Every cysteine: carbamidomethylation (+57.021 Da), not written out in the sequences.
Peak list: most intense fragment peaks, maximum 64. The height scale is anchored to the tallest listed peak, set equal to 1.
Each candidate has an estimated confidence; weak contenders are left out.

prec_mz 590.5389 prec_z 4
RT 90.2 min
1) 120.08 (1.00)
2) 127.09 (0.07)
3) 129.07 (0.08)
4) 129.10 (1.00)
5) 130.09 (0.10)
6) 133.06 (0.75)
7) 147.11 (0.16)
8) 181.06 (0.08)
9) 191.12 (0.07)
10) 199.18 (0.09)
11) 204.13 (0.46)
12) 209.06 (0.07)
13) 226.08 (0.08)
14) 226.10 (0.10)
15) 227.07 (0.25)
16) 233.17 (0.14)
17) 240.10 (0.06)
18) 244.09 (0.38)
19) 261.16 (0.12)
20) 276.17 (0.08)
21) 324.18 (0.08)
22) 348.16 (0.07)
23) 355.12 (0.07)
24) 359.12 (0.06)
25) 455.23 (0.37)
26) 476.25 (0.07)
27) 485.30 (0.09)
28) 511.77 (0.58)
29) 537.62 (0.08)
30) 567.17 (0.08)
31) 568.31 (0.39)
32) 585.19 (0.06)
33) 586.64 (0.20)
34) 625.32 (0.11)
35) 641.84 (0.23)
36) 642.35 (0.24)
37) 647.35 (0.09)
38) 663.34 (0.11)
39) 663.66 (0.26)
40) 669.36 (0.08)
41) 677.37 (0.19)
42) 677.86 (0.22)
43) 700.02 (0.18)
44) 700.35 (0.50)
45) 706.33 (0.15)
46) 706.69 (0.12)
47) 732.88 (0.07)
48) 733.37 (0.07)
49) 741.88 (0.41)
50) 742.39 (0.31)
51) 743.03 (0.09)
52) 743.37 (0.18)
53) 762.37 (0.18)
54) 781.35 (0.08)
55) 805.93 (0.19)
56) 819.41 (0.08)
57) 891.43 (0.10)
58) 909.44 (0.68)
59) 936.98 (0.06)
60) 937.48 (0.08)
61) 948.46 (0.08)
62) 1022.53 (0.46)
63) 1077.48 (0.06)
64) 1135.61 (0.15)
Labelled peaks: y_1 +K = 147.11 | y_2 +G = 204.13 | y_6 = 647.35 | y_6 2+ = 324.18 | y_7 +D = 762.37 | y_8 +F = 909.44 | y_8 2+ = 455.23 | y_9 +L = 1022.53 | y_9 2+ = 511.77 | y_10 +L = 1135.61 | y_10 2+ = 568.31 | y_11 2+ +F = 641.84 | y_12 2+ +A = 677.37 | y_13 2+ +E = 741.88 | y_14 2+ +K = 805.93 | y_14 3+ = 537.62 | y_15 3+ +F = 586.64 | y_16 2+ +D = 936.98 | y_17 3+ +D = 663.34 | b_2 +DQ = 244.09 | y_1-H2O = 129.10 | y_1-NH3 = 130.09 | y_8-H2O = 891.43 | y_13-H2O 2+ = 732.88 | y_13-NH3 2+ = 733.37 | b_2-H2O = 226.08 | b_2-NH3 = 227.07 | b_3-NH3 = 355.12 | b_5-NH3 = 585.19 | internal FL-CO = 233.17 | internal FL = 261.16 | internal FK = 276.17 | internal EAF = 348.16 | internal QDD = 359.12 | internal FKEA = 476.25 | immonium F = 120.08 | y_11 2+ 13C = 642.35 | y_16 2+ 13C = 937.48
Hits:
  DQQDDFKEAFLLFDRTGEGK (prob. 0.99)
Monoisotopic mass: 2358.1128 Da
Mass error: +5.8 ppm
Explained intensity: 69%
Bonds covered: 15 of 19
Protein: Calglandulin (MYL1, A0A6J0SRC1)
Location: 45-64
Species: Pogona vitticeps
Neutral mass: 2358.126 Da
Residues whose order the peaks leave open: D1-Q2, R15-E18

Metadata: The study covers Anolis carolinensis and Pogona vitticeps. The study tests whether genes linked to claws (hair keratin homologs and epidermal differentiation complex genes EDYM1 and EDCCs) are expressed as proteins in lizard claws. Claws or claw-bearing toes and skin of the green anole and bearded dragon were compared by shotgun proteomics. The enzyme used for digestion was trypsin. MS instrument: Orbitrap Exploris 480 | fragmentation: HCD.